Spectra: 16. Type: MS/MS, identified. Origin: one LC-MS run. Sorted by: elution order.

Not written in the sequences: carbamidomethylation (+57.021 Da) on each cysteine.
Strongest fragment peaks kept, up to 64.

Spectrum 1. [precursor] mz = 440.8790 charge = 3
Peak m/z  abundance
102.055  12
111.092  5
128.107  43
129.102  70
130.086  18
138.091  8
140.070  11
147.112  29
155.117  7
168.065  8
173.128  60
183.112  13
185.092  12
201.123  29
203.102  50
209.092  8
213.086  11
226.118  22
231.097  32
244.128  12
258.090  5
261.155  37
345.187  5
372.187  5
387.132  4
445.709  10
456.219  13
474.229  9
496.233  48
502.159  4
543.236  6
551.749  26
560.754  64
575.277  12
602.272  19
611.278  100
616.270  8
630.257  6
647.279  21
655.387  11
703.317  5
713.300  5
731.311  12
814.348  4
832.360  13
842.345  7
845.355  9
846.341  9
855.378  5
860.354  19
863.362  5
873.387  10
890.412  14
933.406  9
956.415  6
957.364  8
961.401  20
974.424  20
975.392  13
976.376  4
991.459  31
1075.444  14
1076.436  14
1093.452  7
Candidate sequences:
* VTETSRPCENK, probability 0.99
Modifications: only the fixed ones; Share of listed intensity explained: 68%; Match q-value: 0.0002; From protein: Hornerin-like (LOC116306447, A0A6P8J2T0); Position in protein: 175-185
Fragment matches:
immonium E	102.055
y1-H2O	129.102
y1-NH3	130.086
y1	147.112
a2	173.128
b2-H2O	183.112
b2	201.123
internal TE-CO	203.102
internal TE-H2O	213.086
internal TE	231.097
y2-NH3	244.128
internal PC	258.090
y2	261.155
internal TSR	345.187
y3-H2O	372.187
internal PCE	387.132
y7 2+	445.709
internal ETSR	474.229
y8 2+	496.233
internal RPCE	543.236
y9-H2O 2+	551.749
y9 2+	560.754
y10-H2O 2+	602.272
y10 2+	611.278
y5-NH3	630.257
y5	647.279
y7-NH3	873.387
y7	890.412
y8-NH3	974.424
y8	991.459

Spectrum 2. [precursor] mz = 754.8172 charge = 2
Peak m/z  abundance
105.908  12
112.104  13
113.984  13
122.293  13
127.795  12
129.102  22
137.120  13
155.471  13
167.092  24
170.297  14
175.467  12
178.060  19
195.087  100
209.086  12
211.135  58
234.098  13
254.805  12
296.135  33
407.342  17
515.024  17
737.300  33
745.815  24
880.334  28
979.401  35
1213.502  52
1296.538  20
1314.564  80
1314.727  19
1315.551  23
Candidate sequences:
* GHTSFVNSCCPSR, probability 0.90
Modifications: only the fixed ones; Share of listed intensity explained: 52%; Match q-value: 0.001; From protein: U5 small nuclear ribonucleoprotein 40 kDa protein (LOC116302590, A0A6P8IN37); Position in protein: 141-153
Fragment matches:
a2	167.092
b2	195.087
b3	296.135
parent-H2O 2+	745.815
y7	880.334
y8	979.401
y10	1213.502
y11-H2O	1296.538
y11	1314.564

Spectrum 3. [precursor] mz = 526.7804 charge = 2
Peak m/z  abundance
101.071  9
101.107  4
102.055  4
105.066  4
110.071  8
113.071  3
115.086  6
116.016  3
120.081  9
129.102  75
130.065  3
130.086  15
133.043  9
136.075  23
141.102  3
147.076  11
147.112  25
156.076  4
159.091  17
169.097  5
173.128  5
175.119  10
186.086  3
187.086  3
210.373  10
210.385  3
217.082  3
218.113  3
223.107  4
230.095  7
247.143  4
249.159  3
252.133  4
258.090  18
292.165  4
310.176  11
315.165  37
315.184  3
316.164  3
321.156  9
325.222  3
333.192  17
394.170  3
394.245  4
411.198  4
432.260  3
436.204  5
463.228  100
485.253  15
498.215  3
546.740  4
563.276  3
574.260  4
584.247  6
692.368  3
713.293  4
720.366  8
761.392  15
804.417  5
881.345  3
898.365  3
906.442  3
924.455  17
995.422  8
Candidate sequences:
* KYGNASVWK, probability 0.99
Modifications: none; Share of listed intensity explained: 54%; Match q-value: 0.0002; From protein: Serine/threonine-protein phosphatase (LOC116308487, A0A6P8J538); Position in protein: 137-145
Fragment matches:
a1	101.107
y1-H2O	129.102
y1-NH3	130.086
immonium Y	136.075
y1	147.112
immonium W	159.091
internal NA	186.086
b2	292.165
y2-NH3	316.164
y2	333.192
y3	432.260
b4	463.228
a7	692.368
b7	720.366
y7	761.392
b8	906.442
y8	924.455

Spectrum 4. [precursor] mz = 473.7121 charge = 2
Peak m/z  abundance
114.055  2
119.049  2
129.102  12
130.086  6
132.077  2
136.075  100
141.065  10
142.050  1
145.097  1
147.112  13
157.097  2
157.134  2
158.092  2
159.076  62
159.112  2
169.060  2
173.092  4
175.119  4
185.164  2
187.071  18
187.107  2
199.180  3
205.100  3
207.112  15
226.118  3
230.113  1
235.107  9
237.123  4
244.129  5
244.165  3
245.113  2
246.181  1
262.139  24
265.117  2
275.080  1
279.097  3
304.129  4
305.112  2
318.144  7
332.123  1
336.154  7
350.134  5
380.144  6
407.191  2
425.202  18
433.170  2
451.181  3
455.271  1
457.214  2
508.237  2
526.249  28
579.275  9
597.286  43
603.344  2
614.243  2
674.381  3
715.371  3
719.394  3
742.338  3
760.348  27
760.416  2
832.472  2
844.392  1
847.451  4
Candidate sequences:
* DAYATYDK, probability 0.99
Modifications: none; Share of listed intensity explained: 84%; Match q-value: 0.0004
Fragment matches:
y1-H2O	129.102
y1-NH3	130.086
immonium Y	136.075
internal AT-CO	145.097
y1	147.112
a2	159.076
b2-H2O	169.060
internal AT	173.092
b2	187.071
internal AY-CO	207.112
internal AY	235.107
internal TY-CO	237.123
y2-H2O	244.129
y2-NH3	245.113
y2	262.139
internal TY	265.117
internal YD	279.097
internal YAT-H2O	318.144
b3-H2O	332.123
internal YAT	336.154
b3	350.134
internal TYD	380.144
y3-H2O	407.191
y3	425.202
internal ATYD	451.181
y4-H2O	508.237
y4	526.249
y5-H2O	579.275
y5	597.286
y6-H2O	742.338
y6	760.348

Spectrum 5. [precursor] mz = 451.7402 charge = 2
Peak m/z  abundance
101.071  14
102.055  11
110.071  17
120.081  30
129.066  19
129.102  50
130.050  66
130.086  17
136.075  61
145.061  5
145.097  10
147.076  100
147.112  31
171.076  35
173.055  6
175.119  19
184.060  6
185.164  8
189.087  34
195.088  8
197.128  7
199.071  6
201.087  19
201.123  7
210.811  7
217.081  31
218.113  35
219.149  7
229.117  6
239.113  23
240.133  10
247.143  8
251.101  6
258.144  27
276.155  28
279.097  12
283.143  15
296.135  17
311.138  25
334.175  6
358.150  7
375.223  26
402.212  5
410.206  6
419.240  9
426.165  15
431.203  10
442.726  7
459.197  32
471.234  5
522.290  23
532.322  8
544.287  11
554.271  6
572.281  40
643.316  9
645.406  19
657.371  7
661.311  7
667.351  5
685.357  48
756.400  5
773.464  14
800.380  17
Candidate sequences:
* THGYILAQ, probability 0.99
Modifications: none; Share of listed intensity explained: 42%; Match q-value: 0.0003
Fragment matches:
immonium Q	101.071
immonium H	110.071
y1-H2O	129.066
y1-NH3	130.050
immonium Y	136.075
y1	147.076
y2-NH3	201.087
y2	218.113
b2	239.113
b3	296.135
internal GYI	334.175
internal HGY	358.150
a4	431.203
b4	459.197
internal HGYI	471.234
a5	544.287
b5-H2O	554.271
b5	572.281
b6-H2O	667.351
b7	756.400

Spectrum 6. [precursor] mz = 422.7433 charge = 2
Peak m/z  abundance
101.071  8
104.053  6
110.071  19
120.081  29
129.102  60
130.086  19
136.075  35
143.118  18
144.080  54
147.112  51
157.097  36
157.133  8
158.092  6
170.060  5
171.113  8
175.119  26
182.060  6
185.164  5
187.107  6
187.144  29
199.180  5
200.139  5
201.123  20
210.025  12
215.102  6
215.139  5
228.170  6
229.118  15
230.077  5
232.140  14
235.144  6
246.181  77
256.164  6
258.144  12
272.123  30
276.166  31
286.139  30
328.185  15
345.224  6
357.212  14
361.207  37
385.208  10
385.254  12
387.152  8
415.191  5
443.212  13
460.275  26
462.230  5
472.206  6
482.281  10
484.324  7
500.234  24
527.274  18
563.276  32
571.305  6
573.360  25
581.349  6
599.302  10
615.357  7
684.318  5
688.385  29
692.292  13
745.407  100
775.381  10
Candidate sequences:
* VGDIVDVK, probability 0.99
Modifications: none; Share of listed intensity explained: 54%; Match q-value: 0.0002; From protein: Large ribosomal subunit protein eL21 (LOC116291519, A0A6P8HPG1); Position in protein: 36-43
Fragment matches:
a2	129.102
y1-NH3	130.086
y1	147.112
b2	157.097
internal VD-CO	187.107
internal DI-CO	201.123
internal VD	215.102
y2-H2O	228.170
internal DI	229.118
y2	246.181
b3	272.123
internal GDI	286.139
internal DIV	328.185
a4	357.212
y3	361.207
b4	385.208
internal DIVD	443.212
y4	460.275
a6	571.305
y5	573.360
b6	599.302
y6	688.385
y7	745.407

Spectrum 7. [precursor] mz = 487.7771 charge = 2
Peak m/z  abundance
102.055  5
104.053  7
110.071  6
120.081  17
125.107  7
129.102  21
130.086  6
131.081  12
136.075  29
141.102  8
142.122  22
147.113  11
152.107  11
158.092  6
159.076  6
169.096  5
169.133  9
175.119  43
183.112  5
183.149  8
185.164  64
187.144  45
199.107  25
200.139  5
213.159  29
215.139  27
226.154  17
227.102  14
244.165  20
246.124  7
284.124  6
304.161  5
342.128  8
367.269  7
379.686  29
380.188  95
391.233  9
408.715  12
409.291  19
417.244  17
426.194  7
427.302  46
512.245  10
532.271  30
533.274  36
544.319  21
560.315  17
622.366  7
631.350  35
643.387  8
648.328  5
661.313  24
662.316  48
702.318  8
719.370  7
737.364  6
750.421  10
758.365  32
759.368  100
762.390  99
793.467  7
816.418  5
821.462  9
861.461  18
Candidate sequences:
* IVMANSALR, probability 0.99
Modifications: none; Share of listed intensity explained: 24%; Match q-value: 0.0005; From protein: Major vault protein (LOC116290889, A0A6P8HMK9); Position in protein: 119-127
Fragment matches:
immonium M	104.053
y1-NH3	158.092
y1	175.119
a2	185.164
b2	213.159
y5	560.315
y6	631.350
y7	762.390
y8	861.461
Probable second peptide in the scan: LTPEDIER [z=2] - b2 215.139, y2 304.161, y3 417.244, y4 532.271, y5 661.313, y6 758.365

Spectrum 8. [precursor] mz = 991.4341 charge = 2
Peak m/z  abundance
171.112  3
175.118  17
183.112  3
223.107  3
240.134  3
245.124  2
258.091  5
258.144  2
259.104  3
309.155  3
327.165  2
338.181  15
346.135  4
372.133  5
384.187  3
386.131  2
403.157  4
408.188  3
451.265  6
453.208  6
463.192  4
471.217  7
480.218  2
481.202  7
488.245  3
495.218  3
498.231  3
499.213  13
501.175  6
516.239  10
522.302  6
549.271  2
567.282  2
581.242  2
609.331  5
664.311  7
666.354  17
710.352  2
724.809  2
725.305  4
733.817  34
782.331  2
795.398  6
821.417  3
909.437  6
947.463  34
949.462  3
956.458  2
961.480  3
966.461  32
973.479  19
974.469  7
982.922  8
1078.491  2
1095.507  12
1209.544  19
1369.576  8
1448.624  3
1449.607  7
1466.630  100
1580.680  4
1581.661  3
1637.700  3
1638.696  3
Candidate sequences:
* IGSSGNPCNEGNEGSAIYR, probability 0.99
Modifications: only the fixed ones; Share of listed intensity explained: 73%; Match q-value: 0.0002; From protein: Uncharacterized skeletal organic matrix protein 5-like (LOC116287123, A0A6P8HAA5); Position in protein: 67-85
Fragment matches:
b2	171.112
y1	175.118
b3-H2O	240.134
internal PC	258.091
b3	258.144
internal SGN	259.104
b4-H2O	327.165
y2	338.181
internal SSGN	346.135
internal NPC	372.133
b5-H2O	384.187
y3	451.265
a6	488.245
b6-H2O	498.231
b6-NH3	499.213
internal PCNE	501.175
b6	516.239
y4	522.302
y5	609.331
y6	666.354
y13-H2O 2+	724.809
y13-NH3 2+	725.305
y13 2+	733.817
y14-NH3 2+	782.331
y7	795.398
y8	909.437
y9	966.461
parent-NH3 2+	982.922
y10	1095.507
y11	1209.544
y12	1369.576
y13-H2O	1448.624
y13-NH3	1449.607
y13	1466.630
y14	1580.680
y15	1637.700
y15 iso1	1638.696

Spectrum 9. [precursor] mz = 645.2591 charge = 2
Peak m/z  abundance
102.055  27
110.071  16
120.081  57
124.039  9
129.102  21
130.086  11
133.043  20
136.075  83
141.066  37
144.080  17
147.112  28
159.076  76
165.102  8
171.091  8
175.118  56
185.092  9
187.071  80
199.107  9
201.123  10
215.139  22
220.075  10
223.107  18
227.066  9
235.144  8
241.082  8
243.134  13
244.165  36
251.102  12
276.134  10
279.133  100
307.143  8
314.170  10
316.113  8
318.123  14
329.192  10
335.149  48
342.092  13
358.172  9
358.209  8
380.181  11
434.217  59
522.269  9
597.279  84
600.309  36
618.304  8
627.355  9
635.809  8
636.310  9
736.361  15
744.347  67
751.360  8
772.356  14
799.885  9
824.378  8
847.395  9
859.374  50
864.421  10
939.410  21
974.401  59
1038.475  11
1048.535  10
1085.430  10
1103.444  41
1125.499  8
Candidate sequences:
* GEEDDFYVCR, probability 0.99
Modifications: only the fixed ones; Share of listed intensity explained: 55%; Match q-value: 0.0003; From protein: Poly [ADP-ribose] polymerase tankyrase-like (LOC116301320, A0A6P8IH97); Position in protein: 142-151
Fragment matches:
immonium E	102.055
immonium F	120.081
immonium C(cam)	133.043
immonium Y	136.075
a2	159.076
y1	175.118
b2	187.071
b3	316.113
y2-NH3	318.123
y2	335.149
y3	434.217
y4	597.279
y5	744.347
y6	859.374
y7	974.401
y8-H2O	1085.430
y8	1103.444

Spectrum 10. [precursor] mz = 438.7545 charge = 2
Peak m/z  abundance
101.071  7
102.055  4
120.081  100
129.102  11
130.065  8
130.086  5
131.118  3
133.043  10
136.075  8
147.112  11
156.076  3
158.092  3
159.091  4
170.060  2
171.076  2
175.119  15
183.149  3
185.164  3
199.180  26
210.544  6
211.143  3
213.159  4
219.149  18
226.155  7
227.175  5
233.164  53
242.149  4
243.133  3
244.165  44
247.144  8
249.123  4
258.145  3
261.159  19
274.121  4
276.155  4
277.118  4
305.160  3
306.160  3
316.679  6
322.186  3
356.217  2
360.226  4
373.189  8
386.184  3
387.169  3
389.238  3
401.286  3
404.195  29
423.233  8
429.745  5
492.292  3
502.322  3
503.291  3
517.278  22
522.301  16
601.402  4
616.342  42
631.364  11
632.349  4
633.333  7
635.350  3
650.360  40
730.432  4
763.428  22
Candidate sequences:
* LFVICPK, probability 0.99
Modifications: only the fixed ones; Share of listed intensity explained: 60%; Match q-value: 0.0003; From protein: RNA-binding protein 45-like (LOC116296871, A0A6P8HZZ1); Position in protein: 122-128
Fragment matches:
immonium F	120.081
y1-H2O	129.102
y1-NH3	130.086
immonium C(cam)	133.043
y1	147.112
internal VI-CO	185.164
internal VI	213.159
internal FV-CO	219.149
y2-H2O	226.155
a2	233.164
y2	244.165
internal FV	247.144
b2	261.159
internal IC	274.121
b3	360.226
internal VIC	373.189
y3-H2O	386.184
y3-NH3	387.169
y3	404.195
parent-H2O 2+	429.745
y4	517.278
y5	616.342

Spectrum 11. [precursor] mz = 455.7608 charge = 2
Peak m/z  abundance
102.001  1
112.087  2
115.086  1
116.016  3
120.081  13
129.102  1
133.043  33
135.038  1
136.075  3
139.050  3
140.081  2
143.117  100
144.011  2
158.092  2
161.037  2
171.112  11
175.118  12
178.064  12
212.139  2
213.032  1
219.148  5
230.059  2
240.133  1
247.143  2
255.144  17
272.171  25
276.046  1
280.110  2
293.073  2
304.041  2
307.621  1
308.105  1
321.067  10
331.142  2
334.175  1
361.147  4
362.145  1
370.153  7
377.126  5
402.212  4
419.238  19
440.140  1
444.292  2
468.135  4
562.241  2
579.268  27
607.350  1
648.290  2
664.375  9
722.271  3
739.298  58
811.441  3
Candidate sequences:
* VFGYLVGR, probability 0.90
Modifications: none; Share of listed intensity explained: 12%; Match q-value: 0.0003; From protein: Voltage-dependent calcium channel subunit alpha-2/delta-3-like isoform X1 (LOC116307683, A0A6P8JAI6); Position in protein: 390-397
Fragment matches:
immonium R-NH3	112.087
immonium F	120.081
immonium Y	136.075
y1-NH3	158.092
y1	175.118
a2	219.148
b2	247.143
y4	444.292
y5	607.350
y6	664.375
y7	811.441

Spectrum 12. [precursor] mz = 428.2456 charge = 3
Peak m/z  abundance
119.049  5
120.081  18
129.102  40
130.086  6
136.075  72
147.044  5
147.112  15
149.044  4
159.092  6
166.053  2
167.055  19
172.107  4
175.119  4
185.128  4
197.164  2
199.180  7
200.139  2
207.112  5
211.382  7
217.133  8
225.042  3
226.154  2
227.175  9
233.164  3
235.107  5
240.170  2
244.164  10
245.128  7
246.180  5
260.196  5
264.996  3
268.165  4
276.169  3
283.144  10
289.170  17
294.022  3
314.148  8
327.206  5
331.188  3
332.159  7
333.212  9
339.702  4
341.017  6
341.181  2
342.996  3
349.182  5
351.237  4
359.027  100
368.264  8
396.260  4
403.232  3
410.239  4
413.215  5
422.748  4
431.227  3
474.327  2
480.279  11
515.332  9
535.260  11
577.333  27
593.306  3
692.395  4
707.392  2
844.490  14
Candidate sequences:
* YFKPGLPFSVK, probability 0.99
Modifications: none; Share of listed intensity explained: 46%; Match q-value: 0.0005; From protein: Complement C3-like isoform X1 (LOC116308248, A0A6P8J3B6); Position in protein: 378-388
Fragment matches:
immonium F	120.081
y1-H2O	129.102
y1-NH3	130.086
immonium Y	136.075
y1	147.112
y2	246.180
internal PGL	268.165
a2	283.144
y5 2+	289.170
internal PFS-H2O	314.148
internal PFS	332.159
y3	333.212
internal KPGL	396.260
y8 2+	422.748
internal PFSV	431.227
y4	480.279
y5	577.333
b5	593.306
y8	844.490

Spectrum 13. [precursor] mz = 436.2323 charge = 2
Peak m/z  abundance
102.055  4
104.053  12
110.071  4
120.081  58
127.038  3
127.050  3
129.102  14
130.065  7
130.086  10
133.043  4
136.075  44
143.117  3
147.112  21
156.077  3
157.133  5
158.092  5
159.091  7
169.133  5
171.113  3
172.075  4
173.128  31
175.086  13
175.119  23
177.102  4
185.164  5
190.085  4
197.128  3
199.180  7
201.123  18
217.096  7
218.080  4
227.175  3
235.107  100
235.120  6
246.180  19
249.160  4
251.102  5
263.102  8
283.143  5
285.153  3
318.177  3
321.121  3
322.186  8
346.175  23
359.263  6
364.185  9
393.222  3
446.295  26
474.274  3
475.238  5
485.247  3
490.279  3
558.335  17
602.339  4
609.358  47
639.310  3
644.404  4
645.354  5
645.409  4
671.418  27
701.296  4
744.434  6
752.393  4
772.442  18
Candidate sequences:
* DFYSLVK, probability 0.98
Modifications: none; Share of listed intensity explained: 60%; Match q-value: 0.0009
Fragment matches:
immonium F	120.081
y1-H2O	129.102
y1-NH3	130.086
immonium Y	136.075
y1	147.112
internal SL-CO	173.128
internal SL	201.123
a2	235.107
y2	246.180
internal YS	251.102
b2	263.102
internal YSL-H2O	346.175
y3	359.263
internal YSL	364.185
y4	446.295
y5	609.358

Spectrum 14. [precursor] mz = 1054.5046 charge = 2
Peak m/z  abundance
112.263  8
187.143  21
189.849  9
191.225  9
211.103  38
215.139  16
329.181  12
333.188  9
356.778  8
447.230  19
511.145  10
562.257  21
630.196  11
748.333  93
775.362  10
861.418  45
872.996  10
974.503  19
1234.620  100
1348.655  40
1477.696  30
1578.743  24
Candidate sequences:
* TLNSNTENPYLIWDNGTR, probability 0.99
Modifications: none; Share of listed intensity explained: 80%; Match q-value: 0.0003; From protein: DnaJ homolog subfamily C member 13-like (LOC116306212, A0A6P8IY77); Position in protein: 1612-1629
Fragment matches:
a2	187.143
b2	215.139
b3	329.181
y3	333.188
y4	447.230
y5	562.257
y6	748.333
y7	861.418
y8	974.503
y10	1234.620
y11	1348.655
y12	1477.696
y13	1578.743

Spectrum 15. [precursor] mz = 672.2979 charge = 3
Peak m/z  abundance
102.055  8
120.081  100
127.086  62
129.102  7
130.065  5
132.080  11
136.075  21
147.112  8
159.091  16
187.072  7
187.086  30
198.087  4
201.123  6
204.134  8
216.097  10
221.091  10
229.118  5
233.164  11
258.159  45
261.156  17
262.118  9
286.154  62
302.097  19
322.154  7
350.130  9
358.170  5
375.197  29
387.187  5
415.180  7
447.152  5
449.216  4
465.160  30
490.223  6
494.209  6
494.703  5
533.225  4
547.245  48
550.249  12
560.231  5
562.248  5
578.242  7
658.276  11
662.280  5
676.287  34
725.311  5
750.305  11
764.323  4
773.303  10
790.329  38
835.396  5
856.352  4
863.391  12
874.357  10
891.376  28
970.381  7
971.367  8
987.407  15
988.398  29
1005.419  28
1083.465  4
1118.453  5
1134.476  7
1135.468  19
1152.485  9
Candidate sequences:
* VWYGEDLFNTNEGDNGGK, probability 0.99
Modifications: none; Share of listed intensity explained: 79%; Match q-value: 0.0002; From protein: Uncharacterized protein LOC116294986 (LOC116294986, A0A6P8HTI4); Position in protein: 160-177
Fragment matches:
immonium E	102.055
immonium F	120.081
y1-H2O	129.102
immonium Y	136.075
y1	147.112
immonium W	159.091
internal GE	187.072
internal NT-H2O	198.087
internal DL-CO	201.123
y2	204.134
internal NT	216.097
internal YG	221.091
internal DL	229.118
a2	258.159
y3	261.156
internal FN	262.118
b2	286.154
internal GED	302.097
internal YGE	350.130
y4-NH3	358.170
y4	375.197
internal GEDL	415.180
b3	449.216
internal YGED	465.160
y5	490.223
y10-H2O 2+	494.209
y10-NH3 2+	494.703
y6	547.245
y7-H2O	658.276
y7	676.287
b6	750.305
y8-NH3	773.303
y8	790.329
a7	835.396
y16-H2O 2+	856.352
b7	863.391
y9-NH3	874.357
y9	891.376
y10-H2O	987.407
y10-NH3	988.398
y10	1005.419
y11-H2O	1134.476
y11-NH3	1135.468
y11	1152.485

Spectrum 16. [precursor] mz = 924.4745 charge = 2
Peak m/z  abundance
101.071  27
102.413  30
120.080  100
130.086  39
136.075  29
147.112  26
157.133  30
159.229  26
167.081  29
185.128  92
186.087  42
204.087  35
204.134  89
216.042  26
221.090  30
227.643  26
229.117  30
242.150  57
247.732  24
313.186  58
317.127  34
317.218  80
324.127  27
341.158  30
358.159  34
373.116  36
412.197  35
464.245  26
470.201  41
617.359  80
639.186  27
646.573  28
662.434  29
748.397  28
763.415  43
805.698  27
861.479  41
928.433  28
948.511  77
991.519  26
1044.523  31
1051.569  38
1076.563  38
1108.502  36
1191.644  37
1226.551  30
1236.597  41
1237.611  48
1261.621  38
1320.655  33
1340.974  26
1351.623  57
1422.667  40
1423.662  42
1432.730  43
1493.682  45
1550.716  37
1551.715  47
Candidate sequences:
* LAIGAADCQSLMSNVLGK, probability 0.99
Modifications: only the fixed ones; Share of listed intensity explained: 48%; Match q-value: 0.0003; From protein: Alpha-mannosidase (LOC116289045, A0A6P8HGV7); Position in protein: 434-451
Fragment matches:
immonium Q	101.071
y1-NH3	130.086
y1	147.112
a2	157.133
b2	185.128
y2	204.134
internal AIG	242.150
internal AIGA	313.186
y3	317.218
y6	617.359
y7	748.397
y8	861.479
y9	948.511
y10	1076.563
y11	1236.597
y11 iso1	1237.611
y12	1351.623
y13	1422.667
y13 iso1	1423.662
y14	1493.682
y15	1550.716
y15 iso1	1551.715

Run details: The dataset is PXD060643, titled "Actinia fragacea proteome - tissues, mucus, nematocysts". The sample material stems from Actinia fragacea. Conditions of this sample: material: nematocysts; extract: SDT buffer protein extract, trypsin digest. Protease for the digest: trypsin. The instrument in this experiment was Q Exactive HF.